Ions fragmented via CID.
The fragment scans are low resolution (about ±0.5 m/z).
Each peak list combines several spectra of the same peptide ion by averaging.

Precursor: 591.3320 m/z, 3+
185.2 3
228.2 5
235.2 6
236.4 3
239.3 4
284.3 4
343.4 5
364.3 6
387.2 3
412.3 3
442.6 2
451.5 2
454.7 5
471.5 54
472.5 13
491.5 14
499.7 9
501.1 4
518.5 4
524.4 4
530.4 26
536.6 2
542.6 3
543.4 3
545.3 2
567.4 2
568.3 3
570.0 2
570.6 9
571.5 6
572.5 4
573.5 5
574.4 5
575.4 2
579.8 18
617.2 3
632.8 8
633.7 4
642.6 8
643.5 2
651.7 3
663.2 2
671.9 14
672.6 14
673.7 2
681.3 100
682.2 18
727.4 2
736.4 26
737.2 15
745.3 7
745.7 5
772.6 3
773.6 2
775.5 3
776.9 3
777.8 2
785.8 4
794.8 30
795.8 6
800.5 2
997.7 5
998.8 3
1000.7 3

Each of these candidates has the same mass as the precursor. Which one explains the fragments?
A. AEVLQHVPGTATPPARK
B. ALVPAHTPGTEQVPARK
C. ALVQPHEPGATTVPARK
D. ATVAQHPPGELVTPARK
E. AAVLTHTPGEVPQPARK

Best fit: C
Matched b and y fragment ions: 7 for A, 8 for B, 19 for C, 7 for D and 5 for E.

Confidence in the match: near certain, 99%
Marked peaks: 185.2: b_2+, 284.3: b_3+, 412.3: b_4+, 471.5: y_4+, 472.5: y_4+ M+1, 499.7: y_10++, 501.1: b_10++, 530.4: y_15+++, 570.6: y_5+, 632.8: y_12++, 642.6: b_13-H2O++, 651.7: b_13++, 681.3: y_13++, 745.3: y_14++, 772.6: y_7+, 775.5: b_7+, 794.8: y_15++, 997.7: y_10+, 998.8: y_10+ M+1, 1000.7: b_10+